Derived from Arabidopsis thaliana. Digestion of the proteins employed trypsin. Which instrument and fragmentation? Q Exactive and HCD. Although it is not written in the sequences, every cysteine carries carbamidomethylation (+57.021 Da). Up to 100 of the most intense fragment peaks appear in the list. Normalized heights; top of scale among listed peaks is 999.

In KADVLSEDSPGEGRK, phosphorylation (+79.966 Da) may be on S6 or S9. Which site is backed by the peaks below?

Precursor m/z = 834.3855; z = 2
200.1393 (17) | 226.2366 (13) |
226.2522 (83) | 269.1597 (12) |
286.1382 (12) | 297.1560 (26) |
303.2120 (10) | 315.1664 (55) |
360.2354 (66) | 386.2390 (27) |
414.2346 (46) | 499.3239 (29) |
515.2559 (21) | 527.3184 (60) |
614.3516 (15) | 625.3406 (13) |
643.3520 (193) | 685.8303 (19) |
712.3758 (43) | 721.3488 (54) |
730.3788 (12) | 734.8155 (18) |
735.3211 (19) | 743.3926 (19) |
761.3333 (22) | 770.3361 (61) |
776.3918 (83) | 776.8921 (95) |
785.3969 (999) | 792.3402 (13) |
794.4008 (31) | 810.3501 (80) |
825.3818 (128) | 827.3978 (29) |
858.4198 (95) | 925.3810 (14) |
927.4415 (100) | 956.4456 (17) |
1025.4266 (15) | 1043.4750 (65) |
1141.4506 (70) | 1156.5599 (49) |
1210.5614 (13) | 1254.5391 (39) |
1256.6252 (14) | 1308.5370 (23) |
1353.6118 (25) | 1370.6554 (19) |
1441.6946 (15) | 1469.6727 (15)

Checked against b7 at 743.3926, y7 at 810.3501 and b8 at 858.4198: S9 fits, no fit for S6. It sits on S9: KADVLSEDS(ph)PGEGRK.

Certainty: very strong
Assigned peaks:
* 785.3969 = p-H3PO4 2+
* 643.3520 = y6
* 825.3818 = p-H2O 2+
* 927.4415 = b9-H3PO4
* 858.4198 = b8
* 810.3501 = y7
* 1141.4506 = y10
* 360.2354 = y3
* 1043.4750 = y10-H3PO4
* 770.3361 = y14 2+
* 527.3184 = b5
* 315.1664 = b3
* 721.3488 = y14-H3PO4 2+
* 1156.5599 = y11-H3PO4
* 414.2346 = b4
* 712.3758 = y7-H3PO4
* 1254.5391 = y11
* 499.3239 = a5
* 827.3978 = y8-H3PO4
* 386.2390 = a4
* 297.1560 = b3-H2O
* 1353.6118 = y12
* 1308.5370 = b12
* 761.3333 = b14 2+
* 735.3211 = y13 2+ isotope
* 743.3926 = b7
* 685.8303 = y13-H3PO4 2+
* 1370.6554 = y13-H3PO4
* 734.8155 = y13 2+
* 200.1393 = b2
* 956.4456 = y9-H3PO4
* 1025.4266 = b9
* 1441.6946 = y14-H3PO4
* 614.3516 = b6
* 925.3810 = y8
* 625.3406 = y6-H2O
* 792.3402 = y7-H2O
* 1210.5614 = b12-H3PO4
* 286.1382 = int ADV
* 303.2120 = y2